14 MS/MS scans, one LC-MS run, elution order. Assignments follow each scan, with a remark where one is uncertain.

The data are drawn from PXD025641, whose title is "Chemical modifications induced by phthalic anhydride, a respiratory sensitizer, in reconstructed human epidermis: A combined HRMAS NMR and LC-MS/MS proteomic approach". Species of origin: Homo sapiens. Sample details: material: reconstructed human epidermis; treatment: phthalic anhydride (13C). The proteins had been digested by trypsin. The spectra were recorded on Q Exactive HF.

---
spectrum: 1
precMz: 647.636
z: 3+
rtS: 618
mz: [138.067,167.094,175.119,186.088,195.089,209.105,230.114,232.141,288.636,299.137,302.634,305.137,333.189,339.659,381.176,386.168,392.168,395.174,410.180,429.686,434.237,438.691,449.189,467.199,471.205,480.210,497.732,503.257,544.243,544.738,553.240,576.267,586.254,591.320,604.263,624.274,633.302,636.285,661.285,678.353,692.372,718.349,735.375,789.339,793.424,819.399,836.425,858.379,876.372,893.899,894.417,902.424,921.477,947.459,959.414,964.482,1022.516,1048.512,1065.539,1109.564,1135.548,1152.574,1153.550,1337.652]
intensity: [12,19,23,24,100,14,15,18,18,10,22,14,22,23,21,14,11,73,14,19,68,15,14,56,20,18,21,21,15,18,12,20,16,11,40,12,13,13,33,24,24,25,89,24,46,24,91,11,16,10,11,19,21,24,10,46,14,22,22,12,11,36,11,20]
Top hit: HGQSGHGQSTQTGSR[Deamidated]TTGR, fairly confident, 90%
Modifications: citrullination on R15
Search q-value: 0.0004
Protein match: Filaggrin-2 (FLG2, Q5D862)
Protein positions: 2157-2175
Assigned peaks:
* 195.089 = b2
* 836.425 = y8
* 735.375 = y7
* 395.174 = b8^2
* 434.237 = y4
* 467.199 = b5
* 964.482 = y9
* 604.263 = b6
* 1152.574 = y11
* 661.285 = b7
* 718.349 = y7-NH3
* 789.339 = b8
* 186.088 = int. GQ
* 947.459 = y9-NH3
* 678.353 = y6
* 819.399 = y8-NH3
* 175.119 = y1
* 1048.512 = y10-NH3
* 333.189 = y3
* 1065.539 = y10
* 302.634 = b6^2
* 1337.652 = y13
* 576.267 = a6
* 167.094 = a2
* 902.424 = y18^2
* 429.686 = b9-H2O^2
* 232.141 = y2
* 480.210 = b10-H2O^2
* 586.254 = b6-H2O
* 876.372 = b9
* 544.243 = b11-H2O^2
* 438.691 = b9^2
* 230.114 = int. TQ
* 386.168 = b8-H2O^2
* 305.137 = b3-H2O
* 449.189 = b5-H2O
* 410.180 = b4
* 553.240 = b11^2
* 591.320 = y5
* 1135.548 = y11-NH3
* 392.168 = b4-H2O
* 959.414 = b10-H2O
* 893.899 = y18-NH3^2

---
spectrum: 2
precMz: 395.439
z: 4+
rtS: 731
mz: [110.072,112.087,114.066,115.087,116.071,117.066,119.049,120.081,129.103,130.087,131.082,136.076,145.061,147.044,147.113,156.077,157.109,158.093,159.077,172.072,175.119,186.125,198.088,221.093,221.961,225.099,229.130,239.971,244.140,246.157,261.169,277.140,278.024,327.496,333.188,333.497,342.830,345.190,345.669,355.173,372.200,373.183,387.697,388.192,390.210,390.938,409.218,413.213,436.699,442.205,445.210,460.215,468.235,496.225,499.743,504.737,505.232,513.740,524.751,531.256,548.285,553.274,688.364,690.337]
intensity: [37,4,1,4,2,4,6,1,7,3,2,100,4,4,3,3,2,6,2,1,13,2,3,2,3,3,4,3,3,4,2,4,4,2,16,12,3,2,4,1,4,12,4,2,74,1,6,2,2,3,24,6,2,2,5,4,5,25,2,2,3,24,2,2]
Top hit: RSESASRN[Deamidated]HYGSAR, fairly confident, 95%
Modifications: deamidation on N8
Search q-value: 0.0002
Protein match: Filaggrin (FLG, P20930)
Protein positions: 1610-1623
Assigned peaks:
* 136.076 = immonium Y
* 390.210 = y4
* 110.072 = immonium H
* 513.740 = b9^2
* 445.210 = b8^2
* 553.274 = y5
* 333.188 = y3
* 175.119 = y1
* 373.183 = b3
* 158.093 = y1-NH3
* 460.215 = b4
* 505.232 = b9-NH3^2
* 112.087 = immonium R-NH3
* 117.066 = int. GS-CO
* 277.140 = y5^2
* 145.061 = int. GS
* 229.130 = y2-NH3
* 504.737 = b9-H2O^2
* 246.157 = y2
* 387.697 = b7^2
* 372.200 = y4-H2O
* 345.669 = y6^2
* 244.140 = b2
* 442.205 = b4-H2O
* 342.830 = b9^3
* 531.256 = b5
* 159.077 = int. SA
* 221.093 = int. YG
* 345.190 = a3
* 157.109 = y1-H2O
* 436.699 = b8-NH3^2
* 690.337 = y6
* 131.082 = int. SA-CO
* 524.751 = y9^2
* 496.225 = int. SRN[Deamidated]H
* 355.173 = b3-H2O
* 390.938 = precursor-H2O^4

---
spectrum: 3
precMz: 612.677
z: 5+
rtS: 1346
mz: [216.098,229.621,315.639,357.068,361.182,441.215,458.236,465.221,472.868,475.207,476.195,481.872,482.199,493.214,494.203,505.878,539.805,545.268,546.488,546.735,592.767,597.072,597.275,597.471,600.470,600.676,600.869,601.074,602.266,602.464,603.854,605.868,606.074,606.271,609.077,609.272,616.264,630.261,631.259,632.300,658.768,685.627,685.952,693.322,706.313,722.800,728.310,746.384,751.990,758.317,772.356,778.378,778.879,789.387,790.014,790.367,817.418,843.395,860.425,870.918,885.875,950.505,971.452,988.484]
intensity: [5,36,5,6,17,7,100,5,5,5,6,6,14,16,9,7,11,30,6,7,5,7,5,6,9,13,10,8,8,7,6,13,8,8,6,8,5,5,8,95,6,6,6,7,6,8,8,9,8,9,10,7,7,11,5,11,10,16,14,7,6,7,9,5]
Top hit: QSGTHHTESSSHGQAVSSHEQAR[Deamidated]SSPGER, tentative, 40% / other, tentative, 60%
Assigned peaks:
* 458.236 = y4
* 632.300 = y6
* 229.621 = y4^2
* 545.268 = y5
* 361.182 = y3
* 843.395 = y8-NH3
* 493.214 = b5-H2O
* 860.425 = y8
* 482.199 = int. SHEQ
* 789.387 = y7
* 772.356 = y7-NH3
* 494.203 = b5-NH3
* 758.317 = b15-NH3^2
* 971.452 = y9-NH3
* 609.272 = precursor-NH3^5
* 631.259 = b6-NH3
* 722.800 = b14-NH3^2
* 609.077 = precursor-H2O^5
* 658.768 = b13-NH3^2
* 706.313 = y13-NH3^2
* 216.098 = b2
* 315.639 = b6-H2O^2
* 988.484 = y9
* 630.261 = b12-NH3^2

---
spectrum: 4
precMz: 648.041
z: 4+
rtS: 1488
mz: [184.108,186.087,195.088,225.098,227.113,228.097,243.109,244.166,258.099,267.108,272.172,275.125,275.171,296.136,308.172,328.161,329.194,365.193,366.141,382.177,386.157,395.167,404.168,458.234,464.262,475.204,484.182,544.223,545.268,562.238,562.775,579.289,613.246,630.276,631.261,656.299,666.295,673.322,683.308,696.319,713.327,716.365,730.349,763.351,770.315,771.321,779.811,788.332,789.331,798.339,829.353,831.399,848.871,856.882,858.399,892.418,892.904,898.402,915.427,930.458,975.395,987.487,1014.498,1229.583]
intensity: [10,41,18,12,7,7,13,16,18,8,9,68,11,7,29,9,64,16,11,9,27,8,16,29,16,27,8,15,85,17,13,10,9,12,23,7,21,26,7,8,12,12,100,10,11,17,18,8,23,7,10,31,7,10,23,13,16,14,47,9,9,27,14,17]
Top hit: HHEASSRADSSGHSQ[Deamidated]VGQGQSEGPR, leaning, 65% / HHEASSRADSSGHSQVGQGQSEGPR picked at isotope +1, doubtful, 25%
Protein match: Filaggrin (FLG, P20930)
Protein positions: 2534-2558
Assigned peaks (first sequence):
* 730.349 = y7
* 545.268 = y5
* 275.125 = b2
* 329.194 = y3
* 915.427 = y9
* 186.087 = int. GQ
* 458.234 = y4
* 386.157 = b3-H2O
* 475.204 = b4
* 673.322 = y6
* 631.261 = b6-H2O
* 195.088 = int. GH
* 779.811 = b15-NH3^2
* 562.238 = b5
* 404.168 = b3
* 544.223 = b5-H2O
* 898.402 = y9-NH3
* 1014.498 = y10
* 243.109 = int. GQG
* 225.098 = int. HS
* 713.327 = y7-NH3
* 829.353 = b16-NH3^2
* 272.172 = y2
* 328.161 = y6-H2O^2
* 267.108 = int. HE
* 788.332 = b15^2
* 656.299 = y6-NH3
* 848.871 = y17-NH3^2

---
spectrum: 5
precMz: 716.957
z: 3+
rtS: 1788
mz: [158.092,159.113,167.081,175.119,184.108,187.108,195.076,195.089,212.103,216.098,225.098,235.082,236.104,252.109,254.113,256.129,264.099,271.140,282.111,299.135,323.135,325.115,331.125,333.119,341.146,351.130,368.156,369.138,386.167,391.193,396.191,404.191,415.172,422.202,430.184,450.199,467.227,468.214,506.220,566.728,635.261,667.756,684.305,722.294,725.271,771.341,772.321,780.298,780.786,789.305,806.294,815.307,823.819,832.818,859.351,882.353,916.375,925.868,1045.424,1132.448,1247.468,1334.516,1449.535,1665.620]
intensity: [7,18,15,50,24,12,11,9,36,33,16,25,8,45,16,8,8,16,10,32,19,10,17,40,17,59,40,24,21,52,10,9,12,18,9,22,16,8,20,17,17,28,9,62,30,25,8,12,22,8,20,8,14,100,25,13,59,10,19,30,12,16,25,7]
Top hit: [Delta:H(2)C(2)]-QGSSVSQDSDSEGHSEDSER, fairly confident, 90%
Modifications: an acetaldehyde adduct on the N-terminus
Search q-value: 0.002
Protein match: Filaggrin (FLG, P20930)
Assigned peaks:
* 832.818 = y15^2
* 722.294 = y6
* 916.375 = y8
* 391.193 = y3
* 175.119 = y1
* 368.156 = b4-H2O
* 212.103 = b2
* 216.098 = int. SQ
* 299.135 = b3
* 1132.448 = y10
* 725.271 = y13^2
* 667.756 = y12^2
* 859.351 = y7
* 1449.535 = y13
* 369.138 = b4-NH3
* 184.108 = a2
* 780.786 = y14-NH3^2
* 386.167 = b4
* 506.220 = y4
* 1045.424 = y9
* 159.113 = int. SV-CO
* 566.728 = y10^2
* 635.261 = y5
* 331.125 = int. SQD
* 467.227 = b5-H2O
* 1334.516 = y12
* 225.098 = int. HS
* 271.140 = a3
* 823.819 = y15-H2O^2
* 882.353 = y16^2
* 1247.468 = y11
* 187.108 = int. SV
* 780.298 = y14-H2O^2
* 195.076 = b2-NH3
* 925.868 = y17^2
* 282.111 = b3-NH3
* 430.184 = y7^2
* 195.089 = int. GH
* 789.305 = y14^2
* 468.214 = b5-NH3
* 158.092 = y1-NH3

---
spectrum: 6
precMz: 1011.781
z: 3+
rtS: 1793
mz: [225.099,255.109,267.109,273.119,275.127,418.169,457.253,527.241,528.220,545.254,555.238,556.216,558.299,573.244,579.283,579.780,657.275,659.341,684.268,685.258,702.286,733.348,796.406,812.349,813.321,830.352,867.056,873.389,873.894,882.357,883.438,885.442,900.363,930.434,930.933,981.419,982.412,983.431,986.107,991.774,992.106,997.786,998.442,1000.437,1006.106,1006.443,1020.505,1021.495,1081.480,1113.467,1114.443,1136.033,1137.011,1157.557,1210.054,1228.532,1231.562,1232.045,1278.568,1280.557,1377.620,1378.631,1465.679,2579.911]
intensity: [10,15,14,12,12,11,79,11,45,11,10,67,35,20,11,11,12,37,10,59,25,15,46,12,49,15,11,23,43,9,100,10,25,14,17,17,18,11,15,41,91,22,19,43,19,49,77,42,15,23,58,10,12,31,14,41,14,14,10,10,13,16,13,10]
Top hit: QGSYHEQSVDRSGHSGYHHSHTTPQGR picked at isotope +1, fairly confident, 85% / other, doubtful, 15%
Modifications: none
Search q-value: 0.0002
Protein match: Filaggrin (FLG, P20930)
Protein positions: 1501-1527
Assigned peaks:
* 883.438 = y8
* 457.253 = y4
* 1020.505 = y9
* 556.216 = b5-NH3
* 685.258 = b6-NH3
* 1114.443 = b10-NH3
* 813.321 = b7-NH3
* 796.406 = y7
* 873.894 = y16^2+i
* 1000.437 = y18-NH3^2
* 659.341 = y6
* 558.299 = y5
* 1157.557 = y10
* 702.286 = b6
* 873.389 = y16^2
* 1113.467 = b10-H2O
* 573.244 = b5
* 998.442 = b9-H2O
* 255.109 = b3-H2O
* 830.352 = b7
* 267.109 = int. HE
* 273.119 = b3
* 275.127 = int. HH
* 418.169 = b4-H2O
* 579.780 = y10^2+i
* 579.283 = y10^2
* 684.268 = b6-H2O
* 555.238 = b5-H2O
* 225.099 = int. HS

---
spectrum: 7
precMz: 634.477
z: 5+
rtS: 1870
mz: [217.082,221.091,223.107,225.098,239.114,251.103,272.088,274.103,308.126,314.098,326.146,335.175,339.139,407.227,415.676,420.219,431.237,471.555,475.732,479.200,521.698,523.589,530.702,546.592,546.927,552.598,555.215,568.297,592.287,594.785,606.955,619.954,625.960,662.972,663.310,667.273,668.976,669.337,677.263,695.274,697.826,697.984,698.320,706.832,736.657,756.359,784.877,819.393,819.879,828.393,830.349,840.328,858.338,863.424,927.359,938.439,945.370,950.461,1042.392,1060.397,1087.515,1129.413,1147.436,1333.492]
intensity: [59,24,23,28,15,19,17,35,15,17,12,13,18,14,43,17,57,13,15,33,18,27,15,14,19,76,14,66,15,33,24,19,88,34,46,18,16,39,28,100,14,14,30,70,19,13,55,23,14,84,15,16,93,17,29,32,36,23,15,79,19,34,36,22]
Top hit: R[Deamidated]GSGHSEYSDSEGYSGVSHTHSGHTHGQAR, fairly confident, 90%
Modifications: citrullination on R1
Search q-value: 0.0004
Protein match: Filaggrin-2 (FLG2, Q5D862)
Protein positions: 1724-1753
Assigned peaks:
* 695.274 = b7-NH3
* 858.338 = b8-NH3
* 625.960 = y18^3
* 828.393 = y16^2
* 1060.397 = b10-NH3
* 552.598 = y16^3
* 706.832 = y13^2
* 568.297 = y5
* 217.082 = int. SE
* 431.237 = y4
* 784.877 = y15^2
* 663.310 = y12^2
* 669.337 = y6
* 1147.436 = b11-NH3
* 945.370 = b9-NH3
* 274.103 = int. SEG
* 479.200 = b5-NH3
* 594.785 = y11^2
* 938.439 = y18^2
* 698.320 = y13-NH3^2
* 225.098 = int. HS
* 523.589 = y15^3
* 606.955 = y17^3
* 221.091 = int. GY
* 819.393 = y16-H2O^2
* 950.461 = y9
* 223.107 = int. YS-CO
* 1333.492 = b13-NH3
* 251.103 = int. YS
* 1087.515 = y10
* 863.424 = y8
* 668.976 = y19^3
* 239.114 = int. HT
* 475.732 = y9^2
* 530.702 = b10-NH3^2
* 308.126 = int. GYS
* 697.984 = y20^3
* 697.826 = y13-H2O^2
* 819.879 = y16-NH3^2
* 335.175 = y6^2
* 471.555 = y13^3
* 756.359 = y14^2
* 326.146 = int. SHT

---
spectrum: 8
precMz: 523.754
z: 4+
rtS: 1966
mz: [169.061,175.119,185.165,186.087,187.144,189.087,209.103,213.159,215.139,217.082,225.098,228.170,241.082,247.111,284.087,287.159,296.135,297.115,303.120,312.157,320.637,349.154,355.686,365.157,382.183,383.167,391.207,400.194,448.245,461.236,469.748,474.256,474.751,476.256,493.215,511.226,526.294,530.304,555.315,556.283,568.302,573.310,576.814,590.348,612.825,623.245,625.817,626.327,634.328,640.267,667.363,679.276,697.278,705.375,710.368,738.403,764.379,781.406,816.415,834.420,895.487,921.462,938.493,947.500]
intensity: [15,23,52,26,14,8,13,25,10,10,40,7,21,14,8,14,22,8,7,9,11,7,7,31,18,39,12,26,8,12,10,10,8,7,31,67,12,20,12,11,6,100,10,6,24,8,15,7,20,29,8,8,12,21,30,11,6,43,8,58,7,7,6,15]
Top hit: HSASQEGQDTIRGHP[Oxidation]GSRR, leaning, 70% / other, doubtful, 30%
Assigned peaks:
* 511.226 = b5
* 225.098 = b2
* 383.167 = b4
* 493.215 = b5-H2O
* 365.157 = b4-H2O
* 640.267 = b6
* 175.119 = y1
* 296.135 = b3
* 634.328 = y11^2
* 625.817 = y11-NH3^2
* 247.111 = b5-H2O^2
* 526.294 = y9^2
* 461.236 = y8-NH3^2
* 697.278 = b7
* 320.637 = b6^2
* 469.748 = y8^2
* 576.814 = y10^2
* 623.245 = b6-NH3
* 679.276 = b7-H2O
* 349.154 = b7^2
* 921.462 = y8-NH3
* 764.379 = y7-H2O
* 568.302 = y10-NH3^2
* 938.493 = y8

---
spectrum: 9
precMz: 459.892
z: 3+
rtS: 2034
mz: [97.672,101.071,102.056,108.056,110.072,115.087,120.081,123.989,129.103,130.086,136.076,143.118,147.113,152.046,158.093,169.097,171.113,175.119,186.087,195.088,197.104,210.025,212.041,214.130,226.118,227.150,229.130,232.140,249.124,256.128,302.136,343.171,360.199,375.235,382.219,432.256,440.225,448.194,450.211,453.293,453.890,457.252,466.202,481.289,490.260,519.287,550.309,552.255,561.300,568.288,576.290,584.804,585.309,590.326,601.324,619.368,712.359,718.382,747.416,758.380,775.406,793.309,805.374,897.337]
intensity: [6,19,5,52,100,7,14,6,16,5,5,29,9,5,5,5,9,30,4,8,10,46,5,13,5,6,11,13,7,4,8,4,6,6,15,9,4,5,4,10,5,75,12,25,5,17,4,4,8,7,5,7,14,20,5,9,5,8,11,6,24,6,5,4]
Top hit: [Delta:H(2)C(2)]-HSGTGHGQASSAVR, leaning, 80% / other, doubtful, 20%
Assigned peaks:
* 110.072 = immonium H
* 175.119 = y1
* 775.406 = y8
* 590.326 = y6
* 101.071 = immonium Q
* 519.287 = y5
* 466.202 = b5
* 432.256 = y4
* 302.136 = b6^2
* 718.382 = y7
* 758.380 = y8-NH3
* 158.093 = y1-NH3
* 448.194 = b5-H2O
* 453.890 = precursor-H2O^3

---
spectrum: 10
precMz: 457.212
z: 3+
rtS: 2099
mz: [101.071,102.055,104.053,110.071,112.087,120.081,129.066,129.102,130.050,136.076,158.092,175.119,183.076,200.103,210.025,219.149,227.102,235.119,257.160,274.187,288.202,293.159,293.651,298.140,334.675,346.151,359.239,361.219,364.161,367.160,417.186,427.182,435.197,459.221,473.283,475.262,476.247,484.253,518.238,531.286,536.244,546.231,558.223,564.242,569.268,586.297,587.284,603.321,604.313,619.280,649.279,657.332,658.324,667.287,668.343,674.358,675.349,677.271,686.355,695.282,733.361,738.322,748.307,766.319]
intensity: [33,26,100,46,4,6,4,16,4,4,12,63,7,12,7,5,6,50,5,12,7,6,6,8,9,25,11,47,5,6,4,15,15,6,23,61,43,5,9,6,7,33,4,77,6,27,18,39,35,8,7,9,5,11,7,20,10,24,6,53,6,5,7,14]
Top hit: HPEAEMAQN[Deamidated]SVR, fairly confident, 85% / other, doubtful, 15%
Modifications: deamidation on N9
Protein match: Junction plakoglobin (JUP, P14923)
Protein positions: 466-477
Assigned peaks:
* 104.053 = immonium M
* 564.242 = b5
* 175.119 = y1
* 695.282 = b6
* 235.119 = b2
* 361.219 = y3
* 110.071 = immonium H
* 476.247 = y4
* 546.231 = b5-H2O
* 101.071 = immonium Q
* 586.297 = y5-H2O
* 102.055 = immonium E
* 346.151 = b3-H2O
* 677.271 = b6-H2O
* 587.284 = y5-NH3
* 427.182 = int. PEAE
* 435.197 = b4
* 766.319 = b7
* 200.103 = int. AQ
* 274.187 = y2
* 158.092 = y1-NH3
* 667.287 = a6
* 657.332 = y6-H2O
* 298.140 = int. PEA
* 536.244 = a5
* 748.307 = b7-H2O
* 227.102 = int. PE
* 293.651 = y5-H2O^2
* 459.221 = y4-NH3
* 738.322 = a7
* 364.161 = b3
* 257.160 = y2-NH3
* 112.087 = immonium R-NH3
* 417.186 = b4-H2O
* 558.223 = int. PEAEM

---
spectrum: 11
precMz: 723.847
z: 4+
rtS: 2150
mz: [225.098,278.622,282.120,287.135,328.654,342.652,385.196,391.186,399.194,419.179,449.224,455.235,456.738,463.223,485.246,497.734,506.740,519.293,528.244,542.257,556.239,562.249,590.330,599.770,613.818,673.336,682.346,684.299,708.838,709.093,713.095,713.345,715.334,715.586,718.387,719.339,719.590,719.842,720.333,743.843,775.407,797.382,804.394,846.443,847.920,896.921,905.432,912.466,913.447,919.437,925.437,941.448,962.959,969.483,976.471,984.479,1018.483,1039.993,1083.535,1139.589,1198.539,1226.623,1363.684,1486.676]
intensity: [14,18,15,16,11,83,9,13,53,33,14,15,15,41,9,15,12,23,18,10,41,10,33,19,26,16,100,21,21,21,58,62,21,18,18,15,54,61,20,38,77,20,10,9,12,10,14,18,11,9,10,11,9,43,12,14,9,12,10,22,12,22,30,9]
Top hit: HGSHHQLQSADSSR[Deamidated]HSGIGHGQASSAVR, fairly confident, 90%
Modifications: citrullination on R14
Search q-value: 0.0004
Protein match: Filaggrin (FLG, P20930)
Protein positions: 2005-2032
Assigned peaks:
* 682.346 = y14^2
* 342.652 = b6^2
* 775.407 = y8
* 719.842 = precursor-NH3^4+i
* 719.590 = precursor-NH3^4
* 399.194 = b7^2
* 969.483 = y10
* 463.223 = b8^2
* 556.239 = b5
* 419.179 = b4
* 590.330 = y6
* 1363.684 = y14
* 613.818 = y13^2
* 519.293 = y5
* 1139.589 = y12
* 1226.623 = y13
* 684.299 = b6
* 797.382 = b7
* 599.770 = b11^2
* 912.466 = y9
* 528.244 = a5
* 278.622 = b5^2
* 718.387 = y7
* 673.336 = y14-H2O^2
* 287.135 = int. QSA
* 282.120 = b3
* 455.235 = y14^3
* 497.734 = b9-H2O^2
* 456.738 = y9^2
* 719.339 = precursor-H2O^4
* 984.479 = y20^2
* 225.098 = int. SH
* 905.432 = y18^2
* 391.186 = a4
* 847.920 = y17^2
* 1039.993 = y21-NH3^2
* 506.740 = b9^2
* 1198.539 = b11
* 896.921 = y18-NH3^2
* 925.437 = b8
* 804.394 = y16^2
* 542.257 = b10^2
* 485.246 = y10^2

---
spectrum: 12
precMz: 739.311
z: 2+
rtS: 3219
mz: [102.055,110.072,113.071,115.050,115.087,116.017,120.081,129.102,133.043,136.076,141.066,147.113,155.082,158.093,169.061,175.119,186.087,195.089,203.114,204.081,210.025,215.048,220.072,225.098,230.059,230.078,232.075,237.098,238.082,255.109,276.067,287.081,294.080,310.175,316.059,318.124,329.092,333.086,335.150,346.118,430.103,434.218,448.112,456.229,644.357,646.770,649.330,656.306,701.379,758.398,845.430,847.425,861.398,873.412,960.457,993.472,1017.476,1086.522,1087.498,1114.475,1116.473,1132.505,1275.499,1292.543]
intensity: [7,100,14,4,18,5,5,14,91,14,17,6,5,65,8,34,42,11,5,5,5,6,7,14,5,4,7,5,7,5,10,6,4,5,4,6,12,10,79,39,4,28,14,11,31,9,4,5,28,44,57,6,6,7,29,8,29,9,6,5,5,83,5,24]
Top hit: no reliable match

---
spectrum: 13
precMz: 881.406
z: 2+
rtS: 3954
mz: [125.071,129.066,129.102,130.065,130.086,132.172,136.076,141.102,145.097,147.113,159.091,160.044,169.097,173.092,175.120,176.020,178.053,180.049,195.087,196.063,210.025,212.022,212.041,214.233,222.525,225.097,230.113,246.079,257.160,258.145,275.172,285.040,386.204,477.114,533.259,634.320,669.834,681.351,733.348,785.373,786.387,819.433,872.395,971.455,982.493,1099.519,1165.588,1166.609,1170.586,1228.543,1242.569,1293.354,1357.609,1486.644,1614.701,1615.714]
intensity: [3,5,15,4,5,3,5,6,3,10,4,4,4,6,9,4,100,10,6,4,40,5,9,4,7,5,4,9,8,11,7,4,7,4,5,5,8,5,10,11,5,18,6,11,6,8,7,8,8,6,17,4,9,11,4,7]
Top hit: REEQELWQEEEQK picked at isotope +1, confident, 99%
Modifications: none
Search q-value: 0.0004
Protein match: Trichohyalin (TCHH, Q07283)
Protein positions: 1859-1871
Assigned peaks:
* 129.102 = y1-H2O
* 1486.644 = b11
* 785.373 = b6
* 971.455 = b7
* 258.145 = y2-NH3
* 147.113 = y1
* 1357.609 = b10
* 1099.519 = b8
* 257.160 = y2-H2O
* 1615.714 = b12+i
* 386.204 = y3-H2O
* 275.172 = y2
* 872.395 = precursor-NH3^2
* 1228.543 = b9
* 130.086 = y1-NH3
* 533.259 = y4
* 1614.701 = b12
* 159.091 = immonium W

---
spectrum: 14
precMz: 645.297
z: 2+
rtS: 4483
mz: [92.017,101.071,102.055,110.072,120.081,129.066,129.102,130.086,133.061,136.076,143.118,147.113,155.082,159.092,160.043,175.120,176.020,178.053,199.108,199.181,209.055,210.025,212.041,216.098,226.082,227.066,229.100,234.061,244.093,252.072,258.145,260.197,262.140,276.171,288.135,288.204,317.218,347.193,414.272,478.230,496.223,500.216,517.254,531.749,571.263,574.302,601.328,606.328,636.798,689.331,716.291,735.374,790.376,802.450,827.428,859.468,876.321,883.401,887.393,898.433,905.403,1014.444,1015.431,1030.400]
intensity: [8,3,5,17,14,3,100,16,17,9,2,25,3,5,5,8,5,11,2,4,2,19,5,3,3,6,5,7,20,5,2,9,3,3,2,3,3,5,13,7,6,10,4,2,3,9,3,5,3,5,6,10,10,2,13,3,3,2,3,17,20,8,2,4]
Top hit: C[Pyro-carbamidomethyl]LKDTDC[Carbamidomethyl]PGIK, leaning, 75% / other, doubtful, 25%
Assigned peaks:
* 129.102 = y1-H2O
* 147.113 = y1
* 905.403 = y8
* 130.086 = y1-NH3
* 414.272 = y4
* 500.216 = b4
* 790.376 = y7
* 574.302 = y5
* 260.197 = y2
* 716.291 = b6
* 689.331 = y6
* 229.100 = a2
* 1030.400 = b9
* 517.254 = y9^2
* 317.218 = y3
* 887.393 = y8-H2O
* 876.321 = b7